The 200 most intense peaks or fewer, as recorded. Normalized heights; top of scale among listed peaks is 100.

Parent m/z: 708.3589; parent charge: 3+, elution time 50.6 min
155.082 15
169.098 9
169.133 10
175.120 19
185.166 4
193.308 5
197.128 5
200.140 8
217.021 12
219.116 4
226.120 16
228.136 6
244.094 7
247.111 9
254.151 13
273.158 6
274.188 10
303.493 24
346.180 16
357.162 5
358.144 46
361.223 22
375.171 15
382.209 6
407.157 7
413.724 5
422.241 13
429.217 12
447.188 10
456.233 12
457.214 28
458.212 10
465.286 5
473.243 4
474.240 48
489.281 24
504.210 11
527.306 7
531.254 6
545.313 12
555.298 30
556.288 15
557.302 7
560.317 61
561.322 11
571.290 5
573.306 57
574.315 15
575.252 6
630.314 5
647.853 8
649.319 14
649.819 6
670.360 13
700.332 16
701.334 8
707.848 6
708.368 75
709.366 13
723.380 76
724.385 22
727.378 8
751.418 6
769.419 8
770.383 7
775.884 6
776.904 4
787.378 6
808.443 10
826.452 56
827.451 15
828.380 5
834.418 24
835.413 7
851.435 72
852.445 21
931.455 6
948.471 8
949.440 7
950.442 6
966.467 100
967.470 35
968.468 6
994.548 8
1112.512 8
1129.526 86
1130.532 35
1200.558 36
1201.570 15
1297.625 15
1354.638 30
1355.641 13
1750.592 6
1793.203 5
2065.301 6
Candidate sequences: {"QVM[Oxidation]VVPVGPAYDQYAQSVR": "very strong, 99%"}
Elemental formula: C94H147N25O29S | Precursor error: +1.5 ppm | Matched intensity: 80% | Organism: Drosophila melanogaster | Neutral mass: 2122.055 Da
What each peak is:
- 155.082: internal-GP
- 169.098: internal-PA
- 169.133: internal-VP-CO
- 175.120: y1
- 197.128: internal-VP
- 200.140: a2
- 219.116: internal-VM[Oxidation]-CO
- 226.120: internal-GPA
- 228.136: b2
- 244.094: internal-DQ
- 247.111: internal-VM[Oxidation]
- 254.151: internal-PVG
- 274.188: y2
- 346.180: internal-VM[Oxidation]V
- 357.162: b3-H2O
- 358.144: b3-NH3
- 361.223: y3
- 375.171: b3
- 407.157: internal-YDQ
- 422.241: internal-PVGPA
- 447.188: internal-PAYD
- 456.233: b4-H2O
- 457.214: b4-NH3
- 474.240: b4
- 489.281: y4
- 545.313: a5
- 555.298: b5-H2O
- 556.288: b5-NH3
- 560.317: y5
- 561.322: y5+i
- 573.306: b5
- 575.252: internal-PAYDQ
- 649.319: y11^2
- 649.819: y11^2+i
- 670.360: b6
- 723.380: y6
- 724.385: y6+i
- 751.418: b7-H2O
- 769.419: b7
- 775.884: y14^2
- 808.443: b8-H2O
- 826.452: b8
- 827.451: b8+i
- 834.418: y7-NH3
- 851.435: y7
- 852.445: y7+i
- 948.471: y17^2
- 949.440: y8-NH3
- 950.442: y8-NH3+i
- 966.467: y8
- 967.470: y8+i
- 968.468: y8+2i
- 994.548: b10
- 1112.512: y9-NH3
- 1129.526: y9
- 1130.532: y9+i
- 1200.558: y10
- 1201.570: y10+i
- 1297.625: y11
- 1354.638: y12
- 1355.641: y12+i

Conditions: The specimen is from Drosophila melanogaster. Digestion of the proteins employed trypsin. Spectra were recorded on Q Exactive HF using HCD fragmentation.